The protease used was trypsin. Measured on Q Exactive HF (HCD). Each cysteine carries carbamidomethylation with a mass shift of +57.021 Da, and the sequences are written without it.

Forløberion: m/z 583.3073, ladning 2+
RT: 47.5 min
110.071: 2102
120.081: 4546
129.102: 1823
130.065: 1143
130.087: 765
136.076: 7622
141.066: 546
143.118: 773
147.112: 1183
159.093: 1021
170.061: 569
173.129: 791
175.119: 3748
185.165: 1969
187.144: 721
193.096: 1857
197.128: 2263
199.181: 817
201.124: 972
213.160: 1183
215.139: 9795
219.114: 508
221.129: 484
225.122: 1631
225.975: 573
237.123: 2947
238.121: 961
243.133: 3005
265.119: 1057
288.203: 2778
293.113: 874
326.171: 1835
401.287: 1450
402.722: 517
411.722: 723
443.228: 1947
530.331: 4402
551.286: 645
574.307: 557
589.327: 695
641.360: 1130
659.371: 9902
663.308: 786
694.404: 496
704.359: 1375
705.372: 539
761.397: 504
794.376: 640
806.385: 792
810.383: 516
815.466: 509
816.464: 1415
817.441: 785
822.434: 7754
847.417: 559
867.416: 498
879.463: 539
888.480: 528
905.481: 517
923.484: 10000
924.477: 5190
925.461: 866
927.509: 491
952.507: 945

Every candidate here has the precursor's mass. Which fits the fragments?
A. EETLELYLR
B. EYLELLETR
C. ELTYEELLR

Choice C, ELTYEELLR. Matched b and y ions per candidate: 2 for A, 3 for B and 9 for C.

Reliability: 99%
Peak identities:
m/z 136.076: Imm-Y
m/z 175.119: y_1
m/z 215.139: a_2
m/z 225.122: b_2-H2O
m/z 237.123: int. TY-CO
m/z 243.133: b_2
m/z 265.119: int. TY
m/z 288.203: y_2
m/z 293.113: int. YE
m/z 326.171: b_3-H2O
m/z 401.287: y_3
m/z 411.722: y_6(2+)
m/z 530.331: y_4
m/z 574.307: prec-H2O(2+)
m/z 641.360: y_5-H2O
m/z 659.371: y_5
m/z 822.434: y_6
m/z 905.481: y_7-H2O
m/z 923.484: y_7